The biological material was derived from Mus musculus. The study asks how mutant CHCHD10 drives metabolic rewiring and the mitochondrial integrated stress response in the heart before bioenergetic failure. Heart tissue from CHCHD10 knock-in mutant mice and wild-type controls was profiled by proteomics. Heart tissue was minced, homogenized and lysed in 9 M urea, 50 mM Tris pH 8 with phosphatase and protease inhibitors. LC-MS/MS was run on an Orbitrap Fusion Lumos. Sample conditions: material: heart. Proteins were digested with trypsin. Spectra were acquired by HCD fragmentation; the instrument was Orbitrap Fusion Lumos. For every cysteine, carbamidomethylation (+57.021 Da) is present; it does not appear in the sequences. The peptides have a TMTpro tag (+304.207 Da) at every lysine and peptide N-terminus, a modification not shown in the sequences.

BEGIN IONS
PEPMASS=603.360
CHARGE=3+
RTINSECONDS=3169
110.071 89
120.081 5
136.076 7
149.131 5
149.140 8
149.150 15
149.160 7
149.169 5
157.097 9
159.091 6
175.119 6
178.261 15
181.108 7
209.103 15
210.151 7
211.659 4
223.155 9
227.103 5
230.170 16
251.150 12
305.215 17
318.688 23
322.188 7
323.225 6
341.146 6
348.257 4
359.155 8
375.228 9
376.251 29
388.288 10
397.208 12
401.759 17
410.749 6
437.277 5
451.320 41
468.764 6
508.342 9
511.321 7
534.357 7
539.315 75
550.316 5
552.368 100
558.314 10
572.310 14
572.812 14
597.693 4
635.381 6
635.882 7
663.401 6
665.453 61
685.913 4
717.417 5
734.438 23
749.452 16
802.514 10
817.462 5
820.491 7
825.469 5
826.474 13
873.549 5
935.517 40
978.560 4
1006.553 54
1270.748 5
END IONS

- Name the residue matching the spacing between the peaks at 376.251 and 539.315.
  gap=163.064; residue=tyrosine (Y); residue mass=163.063

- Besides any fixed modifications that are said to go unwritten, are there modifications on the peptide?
  Nope.

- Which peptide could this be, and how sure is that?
  AYPLADAHLTK
Probability: 99%

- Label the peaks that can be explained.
  - 110.071: imm. H
- 136.076: imm. Y
- 181.108: internal AH-CO
- 209.103: internal AH
- 223.155: internal HL-CO
- 251.150: internal HL
- 305.215: tag ion
- 322.188: internal AHL
- 348.257: a1
- 376.251: b1
- 397.208: internal PLAD
- 401.759: y4^2+
- 437.277: y5^2+
- 451.320: y1
- 511.321: a2
- 534.357: y2-H2O
- 539.315: b2
- 552.368: y2
- 572.310: b8^2+
- 572.812: b8^2+ 13C
- 635.381: y9^2+
- 635.882: y9^2+ 13C
- 665.453: y3
- 749.452: b4
- 802.514: y4
- 820.491: b5
- 873.549: y5
- 935.517: b6
- 978.560: a7
- 1006.553: b7

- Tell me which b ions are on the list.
  b1, b2, b4, b5, b6, b7 and b8.

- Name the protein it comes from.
  NHP2-like protein 1 (Snu13, Q9D0T1), residues 10 to 20.

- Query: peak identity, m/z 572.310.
  The ion at m/z 572.310 is b8^2+, corresponding to the first 8 residues (AYPLADAH), charge 2+.

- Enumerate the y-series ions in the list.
  y1, y2, y3, y4, y5 and y9.